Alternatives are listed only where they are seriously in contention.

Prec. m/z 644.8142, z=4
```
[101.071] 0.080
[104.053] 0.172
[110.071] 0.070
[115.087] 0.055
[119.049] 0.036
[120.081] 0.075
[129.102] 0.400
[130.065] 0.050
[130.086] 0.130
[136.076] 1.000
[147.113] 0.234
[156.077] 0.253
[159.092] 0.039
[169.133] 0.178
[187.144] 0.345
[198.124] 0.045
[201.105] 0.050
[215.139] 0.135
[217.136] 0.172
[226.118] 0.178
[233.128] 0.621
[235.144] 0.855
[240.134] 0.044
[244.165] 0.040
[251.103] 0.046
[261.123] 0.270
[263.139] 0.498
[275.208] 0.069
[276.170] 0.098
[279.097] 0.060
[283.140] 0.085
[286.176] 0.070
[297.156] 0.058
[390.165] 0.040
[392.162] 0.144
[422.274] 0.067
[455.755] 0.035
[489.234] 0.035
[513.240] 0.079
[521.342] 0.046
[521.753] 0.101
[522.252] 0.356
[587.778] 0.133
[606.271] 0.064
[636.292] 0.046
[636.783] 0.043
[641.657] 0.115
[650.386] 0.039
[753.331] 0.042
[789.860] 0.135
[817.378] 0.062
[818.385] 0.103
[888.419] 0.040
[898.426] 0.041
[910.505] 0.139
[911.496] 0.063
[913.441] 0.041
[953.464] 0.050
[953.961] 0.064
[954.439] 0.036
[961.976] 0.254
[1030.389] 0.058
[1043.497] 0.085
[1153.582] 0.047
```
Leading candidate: YVMPYPGQTEEKNEPYEVFKK (0.99)
Modifications: none | Molecular formula: C119H174N26O36S | Calculated monoisotopic mass: 2575.2305 Da | Share of listed intensity explained: 64% | Cleavages seen: 11 of 20 | Species: Salmo salar | Precursor neutral mass: 2575.228 Da
Ion assignments: 101.071 is imm(Q) | 104.053 is imm(M) | 120.081 is imm(F) | 129.102 is y1-H2O+ | 130.086 is y1-NH3+ | 136.076 is imm(Y) | 147.113 is y1+ | 233.128 is PY-CO internal | 235.144 is a2+ | 261.123 is PY internal | 263.139 is b2+ | 275.208 is y2+ | 276.170 is FK internal | 283.140 is PGQ internal | 390.165 is EPY internal | 392.162 is MPY internal | 422.274 is y3+ | 455.755 is y7++ | 489.234 is PYEV internal | 521.342 is y4+ | 636.292 is b5-H2O+ | 641.657 is y16+++ | 650.386 is y5+ | 910.505 is y7+ | 913.441 is y15++ | 953.464 is y16-NH3++ | 953.961 is y16-NH3++ isotope | 961.976 is y16++ | 1043.497 is y17++ | 1153.582 is y9+

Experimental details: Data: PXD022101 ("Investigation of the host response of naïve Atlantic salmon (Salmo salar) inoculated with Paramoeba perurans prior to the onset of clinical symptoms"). The sample is from Salmo salar. Experimental condition: material: blood serum. enzyme=trypsin. Spectra were acquired by HCD fragmentation; the instrument was Q Exactive.